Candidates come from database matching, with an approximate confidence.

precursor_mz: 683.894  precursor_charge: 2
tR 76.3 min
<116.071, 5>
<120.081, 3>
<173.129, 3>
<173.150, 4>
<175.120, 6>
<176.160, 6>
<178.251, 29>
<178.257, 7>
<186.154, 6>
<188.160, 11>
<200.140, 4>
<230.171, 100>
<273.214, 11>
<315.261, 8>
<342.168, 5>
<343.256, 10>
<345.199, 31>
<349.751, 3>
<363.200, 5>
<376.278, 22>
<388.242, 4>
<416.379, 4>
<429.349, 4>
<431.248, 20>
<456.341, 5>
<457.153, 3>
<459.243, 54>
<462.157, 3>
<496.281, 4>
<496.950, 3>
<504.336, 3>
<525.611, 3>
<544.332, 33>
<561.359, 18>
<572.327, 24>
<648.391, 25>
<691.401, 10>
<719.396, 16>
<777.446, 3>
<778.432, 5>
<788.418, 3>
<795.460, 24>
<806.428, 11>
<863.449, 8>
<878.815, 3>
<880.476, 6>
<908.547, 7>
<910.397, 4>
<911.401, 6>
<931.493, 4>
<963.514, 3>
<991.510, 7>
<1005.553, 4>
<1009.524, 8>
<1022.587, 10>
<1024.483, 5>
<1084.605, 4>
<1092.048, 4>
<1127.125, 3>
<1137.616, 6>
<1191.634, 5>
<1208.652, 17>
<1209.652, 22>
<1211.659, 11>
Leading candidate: (+229.16)-DNIFSGQK(+229.16), probability 99%
Modifications: a TMT 6/10/11-plex tag on the N-terminus and a TMT 6/10/11-plex tag on K8 | Molecular formula: C55[13C]8H101N13[15N]2O18 | Matched intensity: 63% | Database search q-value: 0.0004 | From protein: Iron-containing alcohol dehydrogenase (Dhaf_0588, B8FV08) | Protein's organism: Desulfitobacterium hafniense | Measured neutral mass: 1365.773 Da | Residues the ladder does not order: none
Assigned peaks: 120.081 immonium F; 230.171 cleaved tag; 345.199 b1; 376.278 y1; 431.248 a2; 459.243 b2; 504.336 y2; 544.332 a3; 561.359 y3; 572.327 b3; 648.391 y4; 691.401 a4; 719.396 b4; 777.446 y5-H2O; 778.432 y5-NH3; 788.418 b5-H2O; 795.460 y5; 806.428 b5; 863.449 b6; 908.547 y6; 963.514 a7; 991.510 b7; 1005.553 y7-NH3; 1022.587 y7

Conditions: The sample derives from Desulfitobacterium hafniense DCB-2. Experimental condition: strain: DCB-2; material: cells; extract: OFF-Gel peptide fraction; fraction: 06. Protease for the digest: trypsin. Spectra were acquired by HCD fragmentation; the instrument was Orbitrap Fusion Lumos.